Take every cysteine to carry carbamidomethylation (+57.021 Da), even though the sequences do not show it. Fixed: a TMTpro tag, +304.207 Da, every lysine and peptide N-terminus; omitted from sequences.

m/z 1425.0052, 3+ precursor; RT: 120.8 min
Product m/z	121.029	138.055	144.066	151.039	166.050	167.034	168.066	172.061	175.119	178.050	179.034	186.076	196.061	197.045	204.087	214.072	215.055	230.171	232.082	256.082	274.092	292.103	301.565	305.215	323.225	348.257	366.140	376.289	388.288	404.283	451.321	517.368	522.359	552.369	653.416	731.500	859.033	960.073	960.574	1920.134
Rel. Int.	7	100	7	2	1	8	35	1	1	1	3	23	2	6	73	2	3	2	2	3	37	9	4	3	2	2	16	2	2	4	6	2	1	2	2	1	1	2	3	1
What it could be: no peptide assigned
Neutral mass: 4271.994 Da

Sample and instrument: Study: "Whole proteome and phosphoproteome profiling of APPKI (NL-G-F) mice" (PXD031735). The analysed material came from Mus musculus. Brains lysed, digested, labeled with 16 TMT tags and pooled; basic pH RP fractionation, 95% phosphopeptide enrichment and 5% whole proteome; nano-LC 2.5 h (proteome) or 4 h (phospho) gradient on Q Exactive HF. Recorded for this sample: material: brain. Digestion of the proteins employed trypsin. Setup: Q Exactive HF, HCD.